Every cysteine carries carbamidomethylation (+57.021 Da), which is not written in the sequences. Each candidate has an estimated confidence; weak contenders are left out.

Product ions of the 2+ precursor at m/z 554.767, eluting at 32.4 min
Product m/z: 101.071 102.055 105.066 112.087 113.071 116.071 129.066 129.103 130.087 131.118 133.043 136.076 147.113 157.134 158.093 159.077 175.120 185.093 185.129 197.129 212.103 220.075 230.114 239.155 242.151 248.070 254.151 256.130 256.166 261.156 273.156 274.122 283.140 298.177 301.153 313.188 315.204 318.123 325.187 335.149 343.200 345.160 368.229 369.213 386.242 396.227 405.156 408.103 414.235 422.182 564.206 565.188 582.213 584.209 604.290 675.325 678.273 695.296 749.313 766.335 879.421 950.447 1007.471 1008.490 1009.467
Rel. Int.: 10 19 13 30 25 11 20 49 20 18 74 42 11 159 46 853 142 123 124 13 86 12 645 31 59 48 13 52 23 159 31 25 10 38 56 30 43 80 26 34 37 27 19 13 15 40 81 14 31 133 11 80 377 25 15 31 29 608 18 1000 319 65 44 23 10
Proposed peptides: {"TGALALCSCR": "99%"}
Cleavages seen: 9 of 9
From protein: Ion-translocating oxidoreductase complex subunit B (rnfB, A0AAE6IX08)
Neutral mass: 1107.519 Da
Order not fixed by the main ion series: none
Annotated peaks: int. GA-CO 101.071; imm(R-NH3) 112.087; int. GA 129.066; imm(C(cam)) 133.043; int. AL-CO 157.134; y1-NH3+ 158.093; b2+ 159.077; y1+ 175.120; int. AL 185.129; b3-H2O+ 212.103; int. CS-CO 220.075; b3+ 230.114; int. GAL 242.151; int. CS 248.070; int. ALA 256.166; int. LC 274.122; int. GALA 313.188; a4+ 315.204; y2-NH3+ 318.123; b4-H2O+ 325.187; y2+ 335.149; b4+ 343.200; int. ALC 345.160; a5+ 386.242; b5-H2O+ 396.227; y3-NH3+ 405.156; int. CSC 408.103; b5+ 414.235; y3+ 422.182; y4-H2O+ 564.206; y4-NH3+ 565.188; y4+ 582.213; y5-NH3+ 678.273; y5+ 695.296; y6-NH3+ 749.313; y6+ 766.335; y7+ 879.421; y8+ 950.447; y9+ 1007.471

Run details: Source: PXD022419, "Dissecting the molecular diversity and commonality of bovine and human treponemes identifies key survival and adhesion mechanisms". Sample details: material: cell pellet. Digest: trypsin. Data acquired on Q Exactive.